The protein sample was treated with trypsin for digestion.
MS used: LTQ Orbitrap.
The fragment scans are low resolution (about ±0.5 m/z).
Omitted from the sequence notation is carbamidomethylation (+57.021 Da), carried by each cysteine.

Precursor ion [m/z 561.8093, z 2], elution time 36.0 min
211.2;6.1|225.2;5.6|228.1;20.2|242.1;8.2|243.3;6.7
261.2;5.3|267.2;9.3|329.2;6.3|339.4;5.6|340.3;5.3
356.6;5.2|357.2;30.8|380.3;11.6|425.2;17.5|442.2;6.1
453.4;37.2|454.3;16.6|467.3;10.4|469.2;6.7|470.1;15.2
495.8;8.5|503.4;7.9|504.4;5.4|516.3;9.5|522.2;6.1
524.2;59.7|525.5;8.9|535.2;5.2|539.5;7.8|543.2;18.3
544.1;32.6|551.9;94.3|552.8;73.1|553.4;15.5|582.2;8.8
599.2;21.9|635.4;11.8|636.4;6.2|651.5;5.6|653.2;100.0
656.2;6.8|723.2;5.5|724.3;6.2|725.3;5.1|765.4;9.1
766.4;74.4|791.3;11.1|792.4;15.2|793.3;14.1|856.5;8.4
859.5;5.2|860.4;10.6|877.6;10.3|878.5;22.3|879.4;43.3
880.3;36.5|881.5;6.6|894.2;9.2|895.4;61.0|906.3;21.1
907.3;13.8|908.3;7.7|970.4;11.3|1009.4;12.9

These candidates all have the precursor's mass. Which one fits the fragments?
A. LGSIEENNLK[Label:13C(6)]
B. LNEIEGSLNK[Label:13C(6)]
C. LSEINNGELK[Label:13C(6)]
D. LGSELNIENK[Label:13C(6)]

Chosen: B (LNEIEGSLNK[Label:13C(6)]). Counting the matched b and y ions gives 3 for A, 15 for B, 4 for C and 4 for D.

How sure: 0.99
Fragment assignments:
267.2,y2
380.3,y3
467.3,y4
524.2,y5
653.2,y6
766.4,y7
895.4,y8
1009.4,y9
228.1,b2
357.2,b3
470.1,b4
599.2,b5
656.2,b6
856.5,b8
970.4,b9
635.4,y6-H2O
211.2,b2-NH3
582.2,b5-NH3
329.2,a3
442.2,a4
636.4,y6-H2O iso1